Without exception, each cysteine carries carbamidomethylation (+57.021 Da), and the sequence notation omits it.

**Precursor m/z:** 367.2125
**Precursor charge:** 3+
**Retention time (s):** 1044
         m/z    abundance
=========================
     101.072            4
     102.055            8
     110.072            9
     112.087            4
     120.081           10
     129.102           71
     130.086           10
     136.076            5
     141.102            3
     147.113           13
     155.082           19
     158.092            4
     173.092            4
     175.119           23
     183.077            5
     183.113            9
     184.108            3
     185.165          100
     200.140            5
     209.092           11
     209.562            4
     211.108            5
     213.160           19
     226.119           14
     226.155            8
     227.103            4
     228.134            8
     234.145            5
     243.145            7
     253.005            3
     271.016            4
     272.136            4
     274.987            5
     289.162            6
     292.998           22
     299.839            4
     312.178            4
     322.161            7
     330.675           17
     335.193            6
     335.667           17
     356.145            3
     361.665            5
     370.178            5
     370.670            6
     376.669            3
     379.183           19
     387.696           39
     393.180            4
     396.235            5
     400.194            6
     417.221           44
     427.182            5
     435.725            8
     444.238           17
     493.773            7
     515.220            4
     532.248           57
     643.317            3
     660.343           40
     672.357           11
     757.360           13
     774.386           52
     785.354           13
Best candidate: IVINKDQNR, probability 0.99
Modified residues: none; Formula: C46H82N16O15; Bonds covered: 8 of 8; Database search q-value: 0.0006
What each peak is:
185.17: a(2)+
532.25: y(4)+
774.39: y(6)+
417.22: y(3)+
660.34: y(5)+
387.70: y(6)++
175.12: y(1)+
213.16: b(2)+
379.18: y(6)-NH3++
330.68: y(5)++
444.24: y(7)++
757.36: y(6)-NH3+
435.73: y(7)-NH3++
228.13: int(IN)
493.77: y(8)++
243.15: int(NK)
322.16: y(5)-NH3++
289.16: y(2)+
400.19: y(3)-NH3+
200.14: int(IN-CO)
112.09: Imm-R-NH3
101.07: Imm-Q
272.14: y(2)-NH3+
515.22: y(4)-NH3+
158.09: y(1)-NH3+
643.32: y(5)-NH3+

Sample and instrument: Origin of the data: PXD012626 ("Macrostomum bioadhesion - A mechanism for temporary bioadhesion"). The sample was obtained from Macrostomum lignano. Sample conditions: strain: DV1. The enzyme used for digestion was trypsin. Run on Q Exactive, fragmented with HCD.